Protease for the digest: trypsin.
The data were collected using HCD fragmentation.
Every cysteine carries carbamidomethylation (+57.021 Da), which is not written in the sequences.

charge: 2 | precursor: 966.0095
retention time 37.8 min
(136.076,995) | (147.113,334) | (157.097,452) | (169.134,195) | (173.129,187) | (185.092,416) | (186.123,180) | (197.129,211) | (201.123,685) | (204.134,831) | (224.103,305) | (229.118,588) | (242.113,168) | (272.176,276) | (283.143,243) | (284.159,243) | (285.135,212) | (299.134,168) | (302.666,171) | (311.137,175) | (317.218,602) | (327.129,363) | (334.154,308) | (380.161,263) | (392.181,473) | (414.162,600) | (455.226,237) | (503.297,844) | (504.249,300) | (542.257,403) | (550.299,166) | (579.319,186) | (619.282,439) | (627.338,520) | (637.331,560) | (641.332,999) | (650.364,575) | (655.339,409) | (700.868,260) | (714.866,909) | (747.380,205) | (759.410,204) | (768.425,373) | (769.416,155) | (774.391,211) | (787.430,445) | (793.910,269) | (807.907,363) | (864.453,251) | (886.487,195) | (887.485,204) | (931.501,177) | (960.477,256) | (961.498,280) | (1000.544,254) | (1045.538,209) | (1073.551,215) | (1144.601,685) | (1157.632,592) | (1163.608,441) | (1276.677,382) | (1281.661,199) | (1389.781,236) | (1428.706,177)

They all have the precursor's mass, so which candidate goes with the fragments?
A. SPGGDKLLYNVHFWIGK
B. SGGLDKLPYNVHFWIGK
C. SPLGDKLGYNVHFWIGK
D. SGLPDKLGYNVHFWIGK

Candidate A, SPGGDKLLYNVHFWIGK. Matching the b and y ions to the spectrum gives 25 for A, 19 for B, 20 for C and 19 for D.

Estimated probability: 0.99
Ions assigned:
136.076,Y immonium
147.113,y1
157.097,a2
185.092,b2
186.123,y2-H2O
204.134,y2
224.103,b3-H2O
242.113,b3
285.135,int HF
299.134,b4
317.218,y3
327.129,int PGGD
334.154,int FW
414.162,b5
455.226,int PGGDK
503.297,y4
542.257,b6
637.331,b7-H2O
641.332,b12(2+)
650.364,y5
655.339,b7
714.866,b13(2+)
768.425,b8
787.430,y6
807.907,b14(2+)
864.453,b15(2+)
886.487,y7
887.485,y7 isotope
1000.544,y8
1045.538,b10
1144.601,b11
1163.608,y9
1276.677,y10
1281.661,b12
1389.781,y11